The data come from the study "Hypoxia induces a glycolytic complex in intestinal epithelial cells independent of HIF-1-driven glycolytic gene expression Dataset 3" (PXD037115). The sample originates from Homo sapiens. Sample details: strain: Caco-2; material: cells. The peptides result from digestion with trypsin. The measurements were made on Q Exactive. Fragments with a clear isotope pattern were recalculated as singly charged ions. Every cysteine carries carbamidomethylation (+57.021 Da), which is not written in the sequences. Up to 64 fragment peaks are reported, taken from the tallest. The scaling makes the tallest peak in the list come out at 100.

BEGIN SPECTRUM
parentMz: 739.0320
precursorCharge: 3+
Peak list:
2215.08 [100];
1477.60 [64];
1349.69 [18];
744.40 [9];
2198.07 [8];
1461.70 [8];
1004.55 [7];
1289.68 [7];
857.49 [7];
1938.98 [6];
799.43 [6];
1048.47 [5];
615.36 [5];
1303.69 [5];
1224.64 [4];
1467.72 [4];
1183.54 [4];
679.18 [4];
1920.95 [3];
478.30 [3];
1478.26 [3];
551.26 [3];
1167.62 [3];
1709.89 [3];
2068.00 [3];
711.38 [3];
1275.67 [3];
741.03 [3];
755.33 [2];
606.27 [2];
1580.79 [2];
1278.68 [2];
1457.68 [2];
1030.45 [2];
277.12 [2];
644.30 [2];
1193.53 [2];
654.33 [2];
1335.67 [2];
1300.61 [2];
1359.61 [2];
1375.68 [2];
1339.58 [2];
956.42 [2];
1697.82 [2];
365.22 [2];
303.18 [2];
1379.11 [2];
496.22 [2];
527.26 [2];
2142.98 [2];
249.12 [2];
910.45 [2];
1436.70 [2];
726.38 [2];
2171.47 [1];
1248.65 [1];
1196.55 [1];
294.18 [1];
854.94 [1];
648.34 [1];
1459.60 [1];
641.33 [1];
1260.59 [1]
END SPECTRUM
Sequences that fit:
1. FETEKNNGAGYFLEHLAFK, probability 99%
PTMs: none
Formula: C103H147N25O30
Error: -0.2 ppm
Share of listed intensity explained: 50%
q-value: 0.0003
Organism: Homo sapiens
Assignments: a2 at 249.12 | b2 at 277.12 | y2 at 294.18 | y3 at 365.22 | y4 at 478.30 | b9++ at 496.22 | internal-FLEH at 527.26 | b11++ at 606.27 | y5 at 615.36 | y11++ at 648.34 | y6-H2O at 726.38 | y6 at 744.40 | y15++ at 854.94 | y7 at 857.49 | y16-H2O++ at 910.45 | y8 at 1004.55 | b10-H2O at 1030.45 | b10 at 1048.47 | y9 at 1167.62 | b11-H2O at 1193.53 | y10 at 1224.64 | y12-NH3 at 1335.67 | y14 at 1580.79 | y17-H2O at 1920.95 | y17 at 1938.98 | y18 at 2068.00 | precursor at 2215.08